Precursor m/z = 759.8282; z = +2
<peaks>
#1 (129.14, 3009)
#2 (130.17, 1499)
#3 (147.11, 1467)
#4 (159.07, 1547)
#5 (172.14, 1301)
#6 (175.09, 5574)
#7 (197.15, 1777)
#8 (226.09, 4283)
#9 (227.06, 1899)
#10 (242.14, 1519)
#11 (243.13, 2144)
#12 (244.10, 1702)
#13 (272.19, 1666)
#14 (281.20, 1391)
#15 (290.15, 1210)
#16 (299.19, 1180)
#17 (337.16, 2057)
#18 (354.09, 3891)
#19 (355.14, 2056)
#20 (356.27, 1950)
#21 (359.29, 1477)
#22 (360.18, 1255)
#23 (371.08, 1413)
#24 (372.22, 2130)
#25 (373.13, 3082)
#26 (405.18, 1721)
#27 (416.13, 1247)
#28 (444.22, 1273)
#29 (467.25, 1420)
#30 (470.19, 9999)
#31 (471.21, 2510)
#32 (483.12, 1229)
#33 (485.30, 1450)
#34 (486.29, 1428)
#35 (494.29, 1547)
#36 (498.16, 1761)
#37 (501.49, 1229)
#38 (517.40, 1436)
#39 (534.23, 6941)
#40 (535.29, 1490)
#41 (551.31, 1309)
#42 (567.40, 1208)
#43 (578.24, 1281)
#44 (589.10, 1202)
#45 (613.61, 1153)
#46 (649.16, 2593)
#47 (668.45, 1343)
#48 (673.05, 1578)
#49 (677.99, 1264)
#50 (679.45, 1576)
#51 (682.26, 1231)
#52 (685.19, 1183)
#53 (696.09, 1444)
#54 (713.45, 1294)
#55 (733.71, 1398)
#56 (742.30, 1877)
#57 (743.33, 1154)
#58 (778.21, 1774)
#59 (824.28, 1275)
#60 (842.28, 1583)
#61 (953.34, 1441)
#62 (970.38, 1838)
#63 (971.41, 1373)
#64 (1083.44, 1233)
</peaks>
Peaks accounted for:
534.23,y4
175.09,y1
226.09,b2-18
354.09,b3-18
649.16,y5
372.22,b3
778.21,y6
244.10,b2
535.29,y4 M+1
485.30,b4
467.25,b4-18
290.15,y2
First choice: ENQLQQEDPM[Oxidation]DR [99%]
PTMs: oxidation on M10 | Formula: C59H95N19O26S | Precursor mass error: +0.1 ppm | Intensity explained: 28% | Backbone bonds with an ion: 8 of 11 | Neutral mass: 1517.642 Da | Order not fixed by the main ion series: E1-N2, P9-M10

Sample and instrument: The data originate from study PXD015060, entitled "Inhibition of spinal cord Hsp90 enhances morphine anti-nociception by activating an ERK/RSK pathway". The sample comes from Mus musculus. Spinal cord lysates (100 µg) separated by 10% SDS-PAGE, Coomassie stained, each lane cut into six slices, in-gel trypsin digestion, C18 desalting; LC-MS/MS on Orbitrap Fusion Lumos. Recorded for this sample: material: spinal cord lysate; extract: SDS-PAGE gel slice, in-gel trypsin digest. The data come from Orbitrap Fusion Lumos. Low-resolution MS/MS; allow 0.5 m/z on fragment masses.